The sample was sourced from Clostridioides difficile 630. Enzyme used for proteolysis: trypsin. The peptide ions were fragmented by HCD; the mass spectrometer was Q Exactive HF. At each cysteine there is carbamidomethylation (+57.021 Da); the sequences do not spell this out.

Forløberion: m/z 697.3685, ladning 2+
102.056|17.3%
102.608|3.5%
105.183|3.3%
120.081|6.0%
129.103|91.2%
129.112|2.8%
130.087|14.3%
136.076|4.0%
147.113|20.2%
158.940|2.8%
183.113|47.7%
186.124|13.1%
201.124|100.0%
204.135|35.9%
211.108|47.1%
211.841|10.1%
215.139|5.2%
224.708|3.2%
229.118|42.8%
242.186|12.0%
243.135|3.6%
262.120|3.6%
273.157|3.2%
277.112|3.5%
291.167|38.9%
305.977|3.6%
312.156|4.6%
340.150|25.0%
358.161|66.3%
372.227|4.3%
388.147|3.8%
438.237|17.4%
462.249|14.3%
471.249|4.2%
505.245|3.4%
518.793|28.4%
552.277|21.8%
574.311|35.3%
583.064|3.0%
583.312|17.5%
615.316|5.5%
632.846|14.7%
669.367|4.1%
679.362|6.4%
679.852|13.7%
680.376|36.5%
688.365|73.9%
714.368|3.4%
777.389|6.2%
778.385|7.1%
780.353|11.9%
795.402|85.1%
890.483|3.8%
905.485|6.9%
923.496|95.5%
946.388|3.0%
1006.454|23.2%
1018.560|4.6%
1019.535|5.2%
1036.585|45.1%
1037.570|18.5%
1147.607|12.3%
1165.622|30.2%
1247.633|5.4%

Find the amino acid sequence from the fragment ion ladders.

At charge 2+, a precursor m/z of 697.3685 gives a neutral mass of 1392.722 Da.

y series from the C-terminal end, starting value H2O + H+ (19.018):
y1 147.113: +128.095 = K
y2 204.135: +57.022 = G
y3 291.167: +87.032 = S
y4 438.237: +147.070 = F
y5 552.277: +114.040 = N
y6 680.376: +128.099 = K
y7 795.402: +115.026 = D
y8 923.496: +128.094 = K
y9 1036.585: +113.089 = L/I
y10 1165.622: +129.037 = E
Delta mass, final y ion to intact peptide (MH+): 228.11 = a gap that could be D + L/I, or E + V, or M + P

b-ion series, N-terminus onward, starting at 1.007 (a proton):
b2 229.118: +228.111 = a gap that could be D + L/I, or E + V, or M + P
b3 358.161: +129.043 = E
b4 471.249: +113.088 = L/I
b6 714.368: +243.119 = a gap that could be D + K, or G + W, or R + S
b ion 1247.633: +533.265 = an unassigned stretch
Gap between the last b ion and the whole peptide (MH+, less water): 128.09 = K

Partial sequence: [228.111]ELKDKNFSGK. L is written for L/I.

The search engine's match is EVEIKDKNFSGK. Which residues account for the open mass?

The gap of 228.111 is EV, calculated 228.111.
Total: 1392.725 Da calculated, 1392.722 Da from the precursor.

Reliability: confident
Ions assigned: a1+ 102.056, imm(F) 120.081, y1-H2O+ 129.103, y1-NH3+ 130.087, y1+ 147.113, y2-H2O+ 186.124, a2+ 201.124, y2+ 204.135, b2-H2O+ 211.108, int. EI-CO 215.139, b2+ 229.118, int. IK 242.186, int. EI 243.135, int. NF 262.120, y3-H2O+ 273.157, y3+ 291.167, b3-H2O+ 340.150, b3+ 358.161, int. KDK 372.227, y4+ 438.237, y8++ 462.249, b4+ 471.249, int. DKNF 505.245, y9++ 518.793, y5+ 552.277, y10-H2O++ 574.311, y10++ 583.312, b11-H2O++ 615.316, y11++ 632.846, y6+ 680.376, precursor-H2O++ 688.365, b6+ 714.368, y7-H2O+ 777.389, y7-NH3+ 778.385, y7+ 795.402, y8-H2O+ 905.485, y8+ 923.496, y9-H2O+ 1018.560, y9+ 1036.585, y10-H2O+ 1147.607, y10+ 1165.622, b11+ 1247.633